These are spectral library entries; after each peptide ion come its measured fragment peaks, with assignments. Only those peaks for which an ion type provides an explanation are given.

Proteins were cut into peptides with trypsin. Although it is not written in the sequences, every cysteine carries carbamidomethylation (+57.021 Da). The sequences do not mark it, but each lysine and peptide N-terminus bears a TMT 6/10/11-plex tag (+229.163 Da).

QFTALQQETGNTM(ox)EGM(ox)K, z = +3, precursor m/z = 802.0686
159.075 13 TG internal
172.071 9 GN internal
230.171 14 tag ion
240.097 10 QE-H2O internal
242.148 6 LQ internal
258.108 11 QE internal
376.274 16 y1
479.233 9 y6^2+
505.295 7 b2
516.333 19 y3-CH4SO
523.309 9 y2
556.253 9 y8-NH3^2+
580.329 61 y3
606.340 21 b3
606.774 9 y9-NH3^2+
615.286 8 y9^2+
645.377 16 y4-CH4SO
677.379 96 b4
709.372 40 y4
762.465 8 a5
790.464 100 b5
792.410 17 y5-CH4SO
856.411 21 y5
893.456 13 y6-CH4SO
918.522 69 b6
957.461 20 y6
1007.499 7 y7-CH4SO
1046.580 15 b7
1064.523 13 y8-CH4SO
1071.500 8 y7
1111.496 10 y8-NH3
1128.517 17 y8
1165.566 9 y9-CH4SO
1175.627 18 b8
1229.572 11 y9
Match confidence: 0.99

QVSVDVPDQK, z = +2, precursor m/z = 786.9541
159.111 5 VS-CO internal
187.106 3 VS internal
230.170 100 tag ion
330.233 9 a1
358.229 25 b1
376.274 5 y1
429.298 3 a2
457.297 25 b2
504.332 49 y2
544.327 23 b3
601.348 2 y3-H2O
615.402 5 a4
625.385 6 b4-H2O
643.395 21 b4
716.412 73 y4
758.421 74 b5
777.948 19 parent-H2O^2+
778.439 23 parent-NH3^2+
815.479 43 y5
829.495 6 a6
857.489 44 b6
930.503 17 y6
1029.576 7 y7
1069.568 30 b8
1116.609 18 y8
1197.625 3 b9
1215.677 10 y9
Match confidence: 0.99